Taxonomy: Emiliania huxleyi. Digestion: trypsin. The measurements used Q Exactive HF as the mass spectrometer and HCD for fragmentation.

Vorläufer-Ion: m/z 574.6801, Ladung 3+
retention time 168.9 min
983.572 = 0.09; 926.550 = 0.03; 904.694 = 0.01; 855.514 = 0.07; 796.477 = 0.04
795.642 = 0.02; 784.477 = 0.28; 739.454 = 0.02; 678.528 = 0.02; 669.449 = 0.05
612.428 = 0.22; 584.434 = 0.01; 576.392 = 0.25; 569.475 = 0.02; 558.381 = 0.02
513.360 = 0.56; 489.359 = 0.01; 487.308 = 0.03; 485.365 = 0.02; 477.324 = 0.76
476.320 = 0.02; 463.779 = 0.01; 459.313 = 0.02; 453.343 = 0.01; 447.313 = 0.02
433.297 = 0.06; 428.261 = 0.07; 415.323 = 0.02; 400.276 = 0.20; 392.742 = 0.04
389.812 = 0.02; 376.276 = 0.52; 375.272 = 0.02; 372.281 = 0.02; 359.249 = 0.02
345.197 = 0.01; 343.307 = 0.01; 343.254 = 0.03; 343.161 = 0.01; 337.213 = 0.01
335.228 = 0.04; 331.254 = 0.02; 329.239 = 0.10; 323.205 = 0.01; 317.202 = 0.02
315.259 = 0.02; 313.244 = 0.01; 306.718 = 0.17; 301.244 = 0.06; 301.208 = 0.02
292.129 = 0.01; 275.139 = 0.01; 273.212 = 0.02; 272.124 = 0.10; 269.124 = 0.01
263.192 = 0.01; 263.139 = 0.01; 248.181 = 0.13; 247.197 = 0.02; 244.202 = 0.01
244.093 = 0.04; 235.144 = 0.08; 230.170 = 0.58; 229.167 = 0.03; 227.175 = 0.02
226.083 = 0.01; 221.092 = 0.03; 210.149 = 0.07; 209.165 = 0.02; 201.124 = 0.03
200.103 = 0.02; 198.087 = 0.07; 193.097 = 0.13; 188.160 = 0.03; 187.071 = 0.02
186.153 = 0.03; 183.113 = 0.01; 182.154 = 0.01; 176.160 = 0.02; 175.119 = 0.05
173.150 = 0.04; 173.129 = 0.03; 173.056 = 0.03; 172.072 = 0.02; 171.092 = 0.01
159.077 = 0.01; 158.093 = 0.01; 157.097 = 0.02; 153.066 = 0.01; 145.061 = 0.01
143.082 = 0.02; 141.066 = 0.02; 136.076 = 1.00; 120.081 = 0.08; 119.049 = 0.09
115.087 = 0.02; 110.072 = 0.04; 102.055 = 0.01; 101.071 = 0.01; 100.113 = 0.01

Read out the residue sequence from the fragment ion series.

Converting the precursor at m/z 574.6801 (3+) to neutral mass gives 1721.018 Da.

With water plus a proton (19.018) as the starting point, the y ladder from the C-terminus reads:
y1 376.276: +357.258 = K(+229.16)
y2 477.324: +101.048 = T
y3 576.392: +99.068 = V
y4 739.454: +163.062 = Y
y5 796.477: +57.023 = G
The whole peptide (MH+) lies 925.55 above the last y ion, matching an unresolved gap

We read the b series from the N-terminus, starting from a proton (1.007):
b1 329.239: +328.232 = V with the terminal +229.16
b2 400.276: +71.037 = A
b3 513.360: +113.084 = L/I
b4 612.428: +99.068 = V
b5 669.449: +57.021 = G
b6 784.477: +115.028 = D
b7 855.514: +71.037 = A
b8 926.550: +71.036 = A
b9 983.572: +57.022 = G

The peptide assignment is [TMT6plex]-VALVGDAAGYVTK[TMT6plex], for which the calculated mass is 1721.013 Da. Telling L from I takes more than these masses.

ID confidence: 0.99
Peak assignments:
376.276,y1
477.324,y2
576.392,y3
739.454,y4
796.477,y5
329.239,b1
400.276,b2
513.360,b3
612.428,b4
669.449,b5
784.477,b6
855.514,b7
926.550,b8
983.572,b9
359.249,y1-NH3
459.313,y2-H2O
558.381,y3-H2O
301.244,a1
372.281,a2
485.365,a3
584.434,a4
115.087,int. AA-CO
143.082,int. AA
145.061,int. GD-CO
157.097,int. VG
159.077,int. DA-CO
173.056,int. GD
173.129,int. VT-CO
183.113,int. VT-H2O
187.071,int. DA
193.097,int. GY-CO
200.103,int. AAG
201.124,int. VT
221.092,int. GY
235.144,int. YV-CO
244.093,int. GDA
263.139,int. YV
272.124,int. VGD
292.129,int. AGY
343.161,int. VGDA
136.076,imm. Y
230.170,tag ion